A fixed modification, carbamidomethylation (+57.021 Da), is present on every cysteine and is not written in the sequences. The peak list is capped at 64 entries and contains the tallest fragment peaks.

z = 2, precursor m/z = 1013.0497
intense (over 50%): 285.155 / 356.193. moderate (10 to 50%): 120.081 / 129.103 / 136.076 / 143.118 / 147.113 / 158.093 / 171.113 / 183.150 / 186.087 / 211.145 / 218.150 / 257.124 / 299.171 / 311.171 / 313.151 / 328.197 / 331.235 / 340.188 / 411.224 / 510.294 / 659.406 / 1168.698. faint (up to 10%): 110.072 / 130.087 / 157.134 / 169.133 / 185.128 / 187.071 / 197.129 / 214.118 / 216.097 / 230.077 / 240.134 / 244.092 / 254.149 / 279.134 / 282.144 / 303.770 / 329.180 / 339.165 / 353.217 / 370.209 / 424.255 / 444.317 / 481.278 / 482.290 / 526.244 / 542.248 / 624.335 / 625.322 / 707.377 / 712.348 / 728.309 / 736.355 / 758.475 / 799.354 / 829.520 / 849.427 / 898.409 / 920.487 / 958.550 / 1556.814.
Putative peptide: AVNAIGESDPLEAVNTIIAK
Confidence in the match: very strong, 99%
Modified residues: none
Elemental formula: C88H149N23O31
Calculated monoisotopic mass: 2024.0790 Da
Mass error: +2.9 ppm
Bond coverage: 13 of 19
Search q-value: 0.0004
Protein match: Bent, isoform F (bt, D1YSG0)
Protein positions: 5739-5758
Species: Drosophila melanogaster
Observed mass: 2024.085 Da
Order not fixed by the main ion series: A1-V2, G6-D9, P10-L11, N15-T16
Peak labels: y1-H2O 129.103 | y1-NH3 130.087 | a2 143.118 | y1 147.113 | int AI-CO 157.134 | int NA-CO 158.093 | b2 171.113 | int PL-CO 183.150 | int AI 185.128 | int NA 186.087 | int GE 187.071 | int PL 211.145 | int VN 214.118 | int NT 216.097 | y2 218.150 | b3 285.155 | int NAI 299.171 | int NTI-H2O 311.171 | a4 328.197 | int NTI 329.180 | y3 331.235 | b4-NH3 339.165 | int PLE 340.188 | b4 356.193 | int PLEA 411.224 | y4 444.317 | int PLEAV 510.294 | int PLEAVN 624.335 | y6 659.406 | y7 758.475 | y8 829.520 | y9 958.550 | y11 1168.698 | y15 1556.814

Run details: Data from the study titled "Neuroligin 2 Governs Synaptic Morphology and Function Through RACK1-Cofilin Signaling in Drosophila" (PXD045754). The sample was prepared from Drosophila melanogaster. Sample details: extract: affinity pull-down. The digesting enzyme was trypsin. Note that the data were acquired on Q Exactive with HCD fragmentation.